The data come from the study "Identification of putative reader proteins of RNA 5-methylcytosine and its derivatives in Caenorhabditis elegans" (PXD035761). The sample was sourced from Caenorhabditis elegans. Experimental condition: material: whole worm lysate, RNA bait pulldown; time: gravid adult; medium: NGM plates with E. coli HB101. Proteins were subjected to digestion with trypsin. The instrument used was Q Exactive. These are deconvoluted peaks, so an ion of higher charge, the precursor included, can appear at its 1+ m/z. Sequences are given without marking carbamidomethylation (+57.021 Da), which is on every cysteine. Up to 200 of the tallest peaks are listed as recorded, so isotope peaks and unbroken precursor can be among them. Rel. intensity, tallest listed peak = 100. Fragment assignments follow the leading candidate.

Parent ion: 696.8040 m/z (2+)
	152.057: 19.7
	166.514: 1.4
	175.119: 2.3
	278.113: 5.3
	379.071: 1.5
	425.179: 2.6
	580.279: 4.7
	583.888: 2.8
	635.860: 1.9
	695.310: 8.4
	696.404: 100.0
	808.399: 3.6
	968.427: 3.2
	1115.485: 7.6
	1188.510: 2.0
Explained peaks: y8 (1115.485), b2 (278.113), y4 (580.279), y6 (808.399), y7 (968.427), b3 (425.179), y1 (175.119)
Call: YNFCIDYQNR
Reliability: very strong, 99%
Competing matches: none close
Mods: only the fixed ones; Formula: C61H85N17O19S; Precursor mass error: +0.4 ppm; Bond coverage: 5 of 9; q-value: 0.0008; Source protein: C3H1-type domain-containing protein (CELE_Y53G8AR.9, Q9N3F7); Location: 89-98; Taxon: Caenorhabditis elegans; Neutral mass: 1391.593 Da; Cleavage: one end was not made by the enzyme; Order not fixed by the main ion series: Y1-N2, I5-D6, Y7-N9